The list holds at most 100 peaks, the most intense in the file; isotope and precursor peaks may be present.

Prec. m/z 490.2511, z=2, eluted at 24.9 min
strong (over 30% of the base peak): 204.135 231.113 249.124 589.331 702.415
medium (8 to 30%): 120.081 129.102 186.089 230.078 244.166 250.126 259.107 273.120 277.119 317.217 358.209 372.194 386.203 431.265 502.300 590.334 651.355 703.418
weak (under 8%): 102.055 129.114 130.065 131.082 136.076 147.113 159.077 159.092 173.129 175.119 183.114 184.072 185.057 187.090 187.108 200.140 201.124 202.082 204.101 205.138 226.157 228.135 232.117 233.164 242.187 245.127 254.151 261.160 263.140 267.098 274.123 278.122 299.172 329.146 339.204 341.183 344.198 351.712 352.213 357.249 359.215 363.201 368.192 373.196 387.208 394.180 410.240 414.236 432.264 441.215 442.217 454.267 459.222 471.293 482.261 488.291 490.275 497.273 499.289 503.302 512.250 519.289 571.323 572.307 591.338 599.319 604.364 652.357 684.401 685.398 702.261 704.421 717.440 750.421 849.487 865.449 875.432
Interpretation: NDVYMLPK
Confidence: strong, 90%
Lower-ranked matches: nothing close
Modifications: none | Elemental formula: C44H70N10O13S | Monoisotopic mass: 978.4845 Da | Error: +3.3 ppm | Intensity explained: 13% | From protein: Adenosylhomocysteinase (ahcY, F0RE81) | Position in protein: 387-394 | Species: Cellulophaga lytica | Neutral mass: 978.488 Da
Ions assigned:
147.11 → y1
244.17 → y2
357.25 → y3
488.29 → y4
651.36 → y5
750.42 → y6
865.45 → y7
230.08 → b2
329.15 → b3
129.10 → y1-18
226.16 → y2-18
202.08 → a2
136.08 → imm(Y)
652.36 → y5 13C
Probable second peptide in the scan: EFLSANIKG, charge 2, m/z 489.77; its peaks: y2 204.14, b2 277.12, y3 317.22, y4 431.27, y5 502.30, y6 589.33, y7 702.42, y8 849.49

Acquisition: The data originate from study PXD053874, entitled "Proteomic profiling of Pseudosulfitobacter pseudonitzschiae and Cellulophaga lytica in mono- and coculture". Species in the dataset: Cellulophaga lytica and Pseudosulfitobacter pseudonitzschiae. For digestion, trypsin was used. Acquisition: HCD on Orbitrap Exploris 480.